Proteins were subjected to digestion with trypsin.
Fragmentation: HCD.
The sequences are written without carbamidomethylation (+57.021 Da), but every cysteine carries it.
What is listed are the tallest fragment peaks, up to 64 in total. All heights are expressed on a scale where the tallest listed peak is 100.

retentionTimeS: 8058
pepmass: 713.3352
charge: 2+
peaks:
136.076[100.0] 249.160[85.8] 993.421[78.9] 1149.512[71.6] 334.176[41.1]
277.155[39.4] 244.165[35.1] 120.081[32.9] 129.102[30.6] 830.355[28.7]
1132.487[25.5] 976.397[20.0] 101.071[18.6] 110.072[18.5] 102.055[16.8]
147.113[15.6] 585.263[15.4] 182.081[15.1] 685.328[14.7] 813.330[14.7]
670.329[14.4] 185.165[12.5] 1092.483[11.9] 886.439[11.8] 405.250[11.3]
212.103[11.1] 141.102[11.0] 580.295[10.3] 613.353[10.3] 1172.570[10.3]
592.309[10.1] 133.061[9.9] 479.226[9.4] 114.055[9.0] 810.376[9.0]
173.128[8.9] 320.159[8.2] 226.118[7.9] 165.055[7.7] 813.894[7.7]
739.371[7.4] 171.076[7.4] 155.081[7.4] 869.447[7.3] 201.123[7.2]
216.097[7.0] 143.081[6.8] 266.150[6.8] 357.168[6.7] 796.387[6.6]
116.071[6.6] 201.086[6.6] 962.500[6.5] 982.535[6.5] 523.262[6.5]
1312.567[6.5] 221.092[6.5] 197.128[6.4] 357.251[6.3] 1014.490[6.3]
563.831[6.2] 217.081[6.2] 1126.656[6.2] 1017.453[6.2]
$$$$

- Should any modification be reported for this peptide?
  Negative.

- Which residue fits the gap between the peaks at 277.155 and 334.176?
  The match is glycine (G): gap 57.021, residue mass 57.021.

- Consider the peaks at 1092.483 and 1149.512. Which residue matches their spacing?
  Subtraction gives 57.029, which matches the residue mass of glycine (G) (57.021).

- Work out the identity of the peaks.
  [(120.081, "immonium F"), (133.061, "y1"), (136.076, "immonium Y"), (221.092, "internal-YG"), (249.160, "a2"), (277.155, "b2"), (320.159, "internal-YGV"), (334.176, "b3"), (523.262, "y4"), (670.329, "y5"), (813.330, "y6-NH3"), (830.355, "y6"), (976.397, "y7-NH3"), (993.421, "y7"), (1092.483, "y8"), (1132.487, "y9-NH3"), (1149.512, "y9"), (1312.567, "y10")]

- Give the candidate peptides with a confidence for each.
  * LYGVYCFRAYN, secure

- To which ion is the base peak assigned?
  That's immonium Y at m/z 136.076, in other words the immonium ion of tyrosine.

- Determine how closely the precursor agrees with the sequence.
  Expected m/z 713.3346; deviation +0.8 ppm.

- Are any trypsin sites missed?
  Yes: after R8 (1 in all).